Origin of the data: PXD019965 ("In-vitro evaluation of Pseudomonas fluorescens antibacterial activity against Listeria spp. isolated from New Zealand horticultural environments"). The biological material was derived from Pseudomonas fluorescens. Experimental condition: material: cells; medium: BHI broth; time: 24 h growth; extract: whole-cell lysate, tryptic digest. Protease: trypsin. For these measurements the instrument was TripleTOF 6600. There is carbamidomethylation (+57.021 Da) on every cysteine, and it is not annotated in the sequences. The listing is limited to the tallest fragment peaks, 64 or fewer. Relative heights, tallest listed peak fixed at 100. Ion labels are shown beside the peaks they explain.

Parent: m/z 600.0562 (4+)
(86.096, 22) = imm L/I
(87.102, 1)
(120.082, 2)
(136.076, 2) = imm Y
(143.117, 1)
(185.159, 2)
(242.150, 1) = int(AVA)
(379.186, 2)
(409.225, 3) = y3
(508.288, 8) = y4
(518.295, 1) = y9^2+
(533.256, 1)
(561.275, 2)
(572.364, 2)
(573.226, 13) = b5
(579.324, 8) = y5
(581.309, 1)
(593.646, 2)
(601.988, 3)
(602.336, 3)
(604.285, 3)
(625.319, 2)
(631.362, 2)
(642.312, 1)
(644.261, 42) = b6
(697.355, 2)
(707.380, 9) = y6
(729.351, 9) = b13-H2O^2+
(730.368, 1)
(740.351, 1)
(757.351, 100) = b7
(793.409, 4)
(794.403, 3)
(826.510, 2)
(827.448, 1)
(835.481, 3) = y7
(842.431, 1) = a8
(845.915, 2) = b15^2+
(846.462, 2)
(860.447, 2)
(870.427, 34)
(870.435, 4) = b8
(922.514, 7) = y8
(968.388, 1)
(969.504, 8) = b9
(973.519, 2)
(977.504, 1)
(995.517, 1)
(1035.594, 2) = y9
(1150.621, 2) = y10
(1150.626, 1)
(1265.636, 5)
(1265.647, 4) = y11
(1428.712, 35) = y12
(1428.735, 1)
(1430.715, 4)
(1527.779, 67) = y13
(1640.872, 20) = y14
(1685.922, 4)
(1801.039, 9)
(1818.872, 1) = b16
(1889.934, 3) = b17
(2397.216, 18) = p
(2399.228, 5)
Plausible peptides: {"DRGEDALIVYDDLSKQAVAYR": "secure, 99%"}
Modified residues: none; Formula: C104H165N29O36; Theoretical neutral mass: 2396.1972 Da; Matched intensity: 77%; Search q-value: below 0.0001; Protein: ATP synthase subunit alpha (atpA, Q3K439); Protein's organism: Pseudomonas fluorescens; Measured neutral mass: 2396.196 Da; Residues whose order the peaks leave open: D1-D5, A19-R21